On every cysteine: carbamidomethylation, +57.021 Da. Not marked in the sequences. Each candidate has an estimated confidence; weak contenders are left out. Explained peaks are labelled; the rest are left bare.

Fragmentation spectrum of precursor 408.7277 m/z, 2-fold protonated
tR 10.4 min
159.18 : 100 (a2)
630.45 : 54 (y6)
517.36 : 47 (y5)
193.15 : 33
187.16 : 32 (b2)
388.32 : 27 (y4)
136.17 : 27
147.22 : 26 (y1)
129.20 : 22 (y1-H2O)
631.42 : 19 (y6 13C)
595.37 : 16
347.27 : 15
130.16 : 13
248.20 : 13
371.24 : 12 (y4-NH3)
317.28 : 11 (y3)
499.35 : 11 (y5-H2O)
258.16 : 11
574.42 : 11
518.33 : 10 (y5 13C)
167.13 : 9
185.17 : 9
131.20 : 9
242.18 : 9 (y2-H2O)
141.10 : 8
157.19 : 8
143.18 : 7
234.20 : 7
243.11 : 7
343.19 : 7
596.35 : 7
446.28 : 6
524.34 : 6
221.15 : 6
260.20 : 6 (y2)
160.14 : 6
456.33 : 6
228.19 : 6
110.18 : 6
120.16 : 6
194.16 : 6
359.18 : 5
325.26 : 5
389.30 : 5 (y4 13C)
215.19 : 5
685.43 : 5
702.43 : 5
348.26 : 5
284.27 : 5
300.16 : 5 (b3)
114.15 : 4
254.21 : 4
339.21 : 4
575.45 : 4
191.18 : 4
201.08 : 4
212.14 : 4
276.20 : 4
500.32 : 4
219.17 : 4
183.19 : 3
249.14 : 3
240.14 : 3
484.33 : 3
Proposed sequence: DALEAGIK, probability 99%
Calculated mass: 815.4389 Da
Intensity explained: 53%
From protein: Succinate--CoA ligase [ADP-forming] subunit alpha (sucD, A9A4P2)
Location: 96-103
Residues the ladder does not order: D1-A2

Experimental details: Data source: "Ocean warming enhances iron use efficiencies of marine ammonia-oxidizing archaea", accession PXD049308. Organism: Nitrosopumilus maritimus SCM1. Conditions of this sample: strain: SCM1; material: whole cells; medium: trace metal clean medium with 1 mM ammonia. The proteins were cleaved with trypsin. The measurements were made on Orbitrap Fusion. MS2 resolution: low (0.5 m/z tolerance).